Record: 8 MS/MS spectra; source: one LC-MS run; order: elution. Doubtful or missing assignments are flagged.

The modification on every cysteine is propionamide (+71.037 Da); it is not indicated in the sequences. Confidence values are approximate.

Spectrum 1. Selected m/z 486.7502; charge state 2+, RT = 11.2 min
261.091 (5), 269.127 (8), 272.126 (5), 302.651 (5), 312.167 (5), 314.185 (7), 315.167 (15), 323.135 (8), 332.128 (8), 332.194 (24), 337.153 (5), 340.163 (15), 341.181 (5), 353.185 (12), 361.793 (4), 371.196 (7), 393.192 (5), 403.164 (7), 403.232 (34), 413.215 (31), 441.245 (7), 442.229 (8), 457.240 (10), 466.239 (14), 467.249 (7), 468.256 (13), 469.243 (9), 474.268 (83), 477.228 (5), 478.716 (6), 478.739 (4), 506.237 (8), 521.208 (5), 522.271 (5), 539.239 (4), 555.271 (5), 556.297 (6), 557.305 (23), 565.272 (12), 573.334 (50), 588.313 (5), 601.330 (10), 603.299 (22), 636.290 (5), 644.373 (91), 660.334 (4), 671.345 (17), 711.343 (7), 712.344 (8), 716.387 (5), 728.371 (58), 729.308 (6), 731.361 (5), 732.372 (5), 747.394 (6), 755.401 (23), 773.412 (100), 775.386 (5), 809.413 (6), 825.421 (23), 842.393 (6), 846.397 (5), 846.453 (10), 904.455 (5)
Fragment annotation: y5 = 557.305, y6 = 671.345, y7 = 728.371, y8 = 825.421, y8(2+) = 413.215, b7 = 712.344, y4-H2O = 468.256, y4-NH3 = 469.243, y7-NH3 = 711.343
Peptide: FPGNAPQNK (confidence 99%)
Mass error: +3.5 ppm
Cleavages seen: 5 of 8
Neutral mass: 971.486 Da
Cleavage: one end was not made by the enzyme
Stretches of unproven order: A5-Q7, N8-K9

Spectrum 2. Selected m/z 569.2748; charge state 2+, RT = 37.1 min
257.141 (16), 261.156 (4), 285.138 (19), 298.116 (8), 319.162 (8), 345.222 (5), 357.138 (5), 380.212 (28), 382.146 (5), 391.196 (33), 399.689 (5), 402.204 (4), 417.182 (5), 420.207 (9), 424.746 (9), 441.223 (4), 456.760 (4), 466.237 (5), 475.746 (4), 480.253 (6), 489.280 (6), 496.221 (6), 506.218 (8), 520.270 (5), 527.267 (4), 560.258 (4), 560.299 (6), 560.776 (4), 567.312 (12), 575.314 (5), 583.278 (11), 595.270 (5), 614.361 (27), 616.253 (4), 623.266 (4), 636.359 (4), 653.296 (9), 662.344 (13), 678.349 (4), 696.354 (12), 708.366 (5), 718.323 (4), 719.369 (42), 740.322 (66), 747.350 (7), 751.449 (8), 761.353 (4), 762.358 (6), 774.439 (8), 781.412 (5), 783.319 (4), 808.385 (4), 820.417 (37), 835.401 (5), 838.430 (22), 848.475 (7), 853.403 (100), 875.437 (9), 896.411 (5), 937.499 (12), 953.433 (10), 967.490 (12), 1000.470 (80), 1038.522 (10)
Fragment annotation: y3 = 391.196, y4 = 506.218, y5 = 653.296, y6 = 740.322, y7 = 853.403, y8 = 1000.470, b2 = 285.138, b6 = 747.350, y7-H2O = 835.401, b3-H2O = 380.212, a2 = 257.141, parent-H2O(2+) = 560.258
Peptide: HFISFDTDR (confidence 99%)
Mass error: +8.8 ppm
Cleavages seen: 6 of 8
Neutral mass: 1136.535 Da
Cleavage: one end was not made by the enzyme
Stretches of unproven order: T7-R9

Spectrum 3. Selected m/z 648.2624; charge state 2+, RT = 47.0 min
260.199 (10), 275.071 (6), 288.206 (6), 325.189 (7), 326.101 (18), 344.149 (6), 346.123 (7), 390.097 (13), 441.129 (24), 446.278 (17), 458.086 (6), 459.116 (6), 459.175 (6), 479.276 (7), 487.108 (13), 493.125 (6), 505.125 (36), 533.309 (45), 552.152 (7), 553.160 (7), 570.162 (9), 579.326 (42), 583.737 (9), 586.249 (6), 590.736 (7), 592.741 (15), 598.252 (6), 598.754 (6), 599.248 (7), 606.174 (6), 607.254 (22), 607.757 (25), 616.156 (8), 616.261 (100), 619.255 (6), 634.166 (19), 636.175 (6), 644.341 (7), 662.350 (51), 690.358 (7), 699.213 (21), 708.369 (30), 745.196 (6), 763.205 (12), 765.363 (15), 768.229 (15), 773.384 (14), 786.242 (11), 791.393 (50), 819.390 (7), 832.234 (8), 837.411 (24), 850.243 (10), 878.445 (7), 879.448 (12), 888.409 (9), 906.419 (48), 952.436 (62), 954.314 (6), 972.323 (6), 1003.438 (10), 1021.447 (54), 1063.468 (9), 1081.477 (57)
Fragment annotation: y2 = 260.199, y3 = 446.278, y4 = 533.309, y5 = 662.350, y6 = 791.393, y7 = 906.419, y8 = 1021.447, b2 = 275.071, b3 = 390.097, b4 = 505.125, b5 = 634.166, b6 = 763.205, b7 = 850.243, y5-H2O = 644.341, y6-H2O = 773.384, y7-H2O = 888.409, y8-H2O = 1003.438, b4-H2O = 487.108, b5-H2O = 616.156, b6-H2O = 745.196, b7-H2O = 832.234, a5 = 606.174, internal EES = 346.123
Peptide: [Formyl]-DMDDEESWIK (confidence 85%); else another sequence or form (confidence 15%)
Mass error: +6.1 ppm
Cleavages seen: 7 of 9
Neutral mass: 1294.510 Da
Stretches of unproven order: D1-M2, I9-K10

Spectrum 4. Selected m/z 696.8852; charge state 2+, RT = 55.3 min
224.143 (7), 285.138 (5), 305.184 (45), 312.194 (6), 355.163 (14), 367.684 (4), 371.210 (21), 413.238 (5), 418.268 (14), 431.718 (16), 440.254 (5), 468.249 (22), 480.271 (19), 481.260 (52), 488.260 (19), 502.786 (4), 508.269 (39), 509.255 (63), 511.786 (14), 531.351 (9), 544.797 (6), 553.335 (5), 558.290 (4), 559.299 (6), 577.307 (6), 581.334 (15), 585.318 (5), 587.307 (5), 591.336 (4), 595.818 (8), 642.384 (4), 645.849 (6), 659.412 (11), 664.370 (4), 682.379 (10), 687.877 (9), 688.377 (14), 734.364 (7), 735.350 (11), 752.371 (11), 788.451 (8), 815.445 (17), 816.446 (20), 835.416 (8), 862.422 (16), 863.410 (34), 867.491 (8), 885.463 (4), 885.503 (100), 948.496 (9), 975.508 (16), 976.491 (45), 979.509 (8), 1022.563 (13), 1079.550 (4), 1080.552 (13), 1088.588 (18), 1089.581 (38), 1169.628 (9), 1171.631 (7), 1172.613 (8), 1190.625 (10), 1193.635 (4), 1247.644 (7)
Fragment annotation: nothing assigned
Peptide: no peptide assigned
Neutral mass: 1391.756 Da

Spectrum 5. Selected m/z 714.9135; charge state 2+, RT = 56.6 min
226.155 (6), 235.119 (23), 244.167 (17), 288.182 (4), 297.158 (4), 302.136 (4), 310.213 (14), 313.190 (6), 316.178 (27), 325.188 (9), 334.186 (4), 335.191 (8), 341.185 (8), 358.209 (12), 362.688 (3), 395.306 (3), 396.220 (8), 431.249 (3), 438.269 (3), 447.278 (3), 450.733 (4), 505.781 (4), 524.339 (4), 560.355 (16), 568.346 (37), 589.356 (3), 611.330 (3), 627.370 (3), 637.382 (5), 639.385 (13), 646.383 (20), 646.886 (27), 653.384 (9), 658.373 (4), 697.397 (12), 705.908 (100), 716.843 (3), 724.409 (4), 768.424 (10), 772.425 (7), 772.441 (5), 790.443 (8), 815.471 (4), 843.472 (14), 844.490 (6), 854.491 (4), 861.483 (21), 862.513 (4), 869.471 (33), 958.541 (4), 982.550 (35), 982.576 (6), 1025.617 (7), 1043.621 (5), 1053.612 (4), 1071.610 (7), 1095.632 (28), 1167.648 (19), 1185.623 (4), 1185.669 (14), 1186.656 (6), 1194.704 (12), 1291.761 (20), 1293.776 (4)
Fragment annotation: y2 = 244.167, y3 = 358.209, y5 = 568.346, y6 = 639.385, y7 = 768.424, y8 = 869.471, y9 = 982.550, y10 = 1095.632, y11 = 1194.704, y12 = 1291.761, y12(2+) = 646.383, b2 = 235.119, b3 = 334.186, b4 = 447.278, b5 = 560.355, b7 = 790.443, b8 = 861.483, b8(2+) = 431.249, b9 = 958.541, b10 = 1071.610, b11 = 1185.669, y2-H2O = 226.155, y3-NH3 = 341.185, y11-NH3(2+) = 589.356, y12-H2O(2+) = 637.382, b3-H2O = 316.178, b7-H2O = 772.441, b8-H2O = 843.472, b10-H2O = 1053.612, b11-H2O = 1167.648, a10 = 1043.621, parent-H2O(2+) = 705.908, internal TEA = 302.136, internal PVL = 310.213, internal PLN = 325.188, internal PVLLTE = 653.384, y12(2+) iso1 = 646.886
Peptide: HPVLLTEAPLNPK (confidence 99%)
Mass error: -0.8 ppm
Cleavages seen: 11 of 12
Neutral mass: 1427.812 Da
Cleavage: one end was not made by the enzyme
Stretches of unproven order: P12-K13

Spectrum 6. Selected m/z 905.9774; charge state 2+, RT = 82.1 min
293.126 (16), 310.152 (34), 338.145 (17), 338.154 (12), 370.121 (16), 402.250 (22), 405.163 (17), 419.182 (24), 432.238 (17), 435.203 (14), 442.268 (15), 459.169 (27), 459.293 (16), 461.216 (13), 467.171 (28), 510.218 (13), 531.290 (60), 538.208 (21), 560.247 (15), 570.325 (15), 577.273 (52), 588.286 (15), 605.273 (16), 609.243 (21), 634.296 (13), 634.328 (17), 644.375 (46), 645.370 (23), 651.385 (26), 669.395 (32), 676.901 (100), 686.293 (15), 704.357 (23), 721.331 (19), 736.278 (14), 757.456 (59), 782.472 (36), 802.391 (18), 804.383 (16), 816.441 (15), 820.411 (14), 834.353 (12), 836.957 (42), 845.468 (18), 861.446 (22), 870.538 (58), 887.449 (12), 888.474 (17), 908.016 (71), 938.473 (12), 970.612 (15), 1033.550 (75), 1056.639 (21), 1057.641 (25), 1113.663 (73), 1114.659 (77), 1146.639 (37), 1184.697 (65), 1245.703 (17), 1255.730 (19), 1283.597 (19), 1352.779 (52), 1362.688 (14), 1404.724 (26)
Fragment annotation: y3 = 402.250, y4 = 531.290, y5 = 644.375, y6 = 757.456, y7 = 870.538, y9 = 1056.639, y10 = 1113.663, y11 = 1184.697, y12 = 1255.730, y13 = 1352.779, y13(2+) = 676.901, b4 = 459.169, b5-H2O = 538.208, b6-H2O = 609.243, y9 iso1 = 1057.641, y10 iso1 = 1114.659
Peptide: [Formyl]-ACANPAAGSVILLENLR (confidence 85%); else another sequence or form (confidence 15%)
Mass error: -0.3 ppm
Cleavages seen: 10 of 16
Neutral mass: 1809.940 Da
Stretches of unproven order: A1-N4, S9-V10, N15-R17

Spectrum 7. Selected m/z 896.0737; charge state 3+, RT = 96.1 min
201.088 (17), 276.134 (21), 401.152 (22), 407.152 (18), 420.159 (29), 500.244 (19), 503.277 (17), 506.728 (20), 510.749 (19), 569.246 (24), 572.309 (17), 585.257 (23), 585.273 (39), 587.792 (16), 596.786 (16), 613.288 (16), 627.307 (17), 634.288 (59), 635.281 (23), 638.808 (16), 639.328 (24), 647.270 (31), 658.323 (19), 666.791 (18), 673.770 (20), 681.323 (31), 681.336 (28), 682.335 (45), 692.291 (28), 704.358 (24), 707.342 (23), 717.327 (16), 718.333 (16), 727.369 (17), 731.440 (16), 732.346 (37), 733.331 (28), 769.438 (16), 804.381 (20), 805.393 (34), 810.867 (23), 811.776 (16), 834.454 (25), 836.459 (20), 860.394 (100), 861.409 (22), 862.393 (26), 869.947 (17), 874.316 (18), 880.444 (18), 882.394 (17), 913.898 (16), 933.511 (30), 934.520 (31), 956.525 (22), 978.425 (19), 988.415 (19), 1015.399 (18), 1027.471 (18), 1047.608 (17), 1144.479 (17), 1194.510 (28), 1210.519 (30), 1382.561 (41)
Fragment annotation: y5 = 634.288, y7 = 804.381, y8 = 978.425, y10 = 1194.510, y12 = 1382.561, y16(2+) = 913.898, b3 = 401.152, b5 = 585.273, b6 = 732.346, b7 = 860.394, b21(2+) = 1210.519, b9-NH3 = 1027.471
Peptide: CPEALFQPSFLGMESCGIHETTF (confidence 90%)
Mass error: +3.0 ppm
Cleavages seen: 10 of 22
Neutral mass: 2685.199 Da
Cleavage: one end was not made by the enzyme
Stretches of unproven order: C1-E3, A4-L5, P8-L11, G12-M13, E14-S15, G17-I18, H19-T21, T22-F23

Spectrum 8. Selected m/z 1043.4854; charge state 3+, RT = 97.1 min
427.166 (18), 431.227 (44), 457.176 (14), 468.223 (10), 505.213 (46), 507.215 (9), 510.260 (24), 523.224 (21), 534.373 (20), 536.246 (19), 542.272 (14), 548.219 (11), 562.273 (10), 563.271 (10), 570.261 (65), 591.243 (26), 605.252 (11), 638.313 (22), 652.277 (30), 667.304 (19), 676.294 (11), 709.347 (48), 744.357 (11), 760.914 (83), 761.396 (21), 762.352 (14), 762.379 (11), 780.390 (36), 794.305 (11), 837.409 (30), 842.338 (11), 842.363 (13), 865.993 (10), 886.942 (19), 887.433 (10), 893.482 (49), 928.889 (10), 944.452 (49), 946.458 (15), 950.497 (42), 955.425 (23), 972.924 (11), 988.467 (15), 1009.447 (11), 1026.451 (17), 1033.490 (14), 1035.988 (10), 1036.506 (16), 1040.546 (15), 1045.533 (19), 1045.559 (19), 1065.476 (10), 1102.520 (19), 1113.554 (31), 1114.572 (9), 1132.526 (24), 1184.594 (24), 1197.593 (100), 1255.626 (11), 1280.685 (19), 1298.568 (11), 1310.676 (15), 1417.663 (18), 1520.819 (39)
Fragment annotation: y4 = 510.260, y5 = 638.313, y6 = 709.347, y7 = 837.409, y8 = 950.497, y9 = 1113.554, y10 = 1184.594, y11 = 1255.626, y20(2+) = 1102.520, b4 = 536.246, b6 = 762.352, b8 = 1026.451, b9-H2O = 1065.476, internal CFPE = 548.219, internal PNTYE = 605.252
Peptide: TICFPEYTGPNTYEDAAAYIQAQFESK (confidence 90%)
Mass error: +7.1 ppm
Cleavages seen: 12 of 26
Neutral mass: 3127.434 Da
Cleavage: one end was not made by the enzyme
Stretches of unproven order: T1-F4, P5-E6, G9-A16, F24-K27

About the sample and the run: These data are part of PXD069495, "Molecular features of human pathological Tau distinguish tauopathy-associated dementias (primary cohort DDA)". The biological source of the sample is Homo sapiens. The sample was digested using trypsin. Spectra were acquired on timsTOF Pro.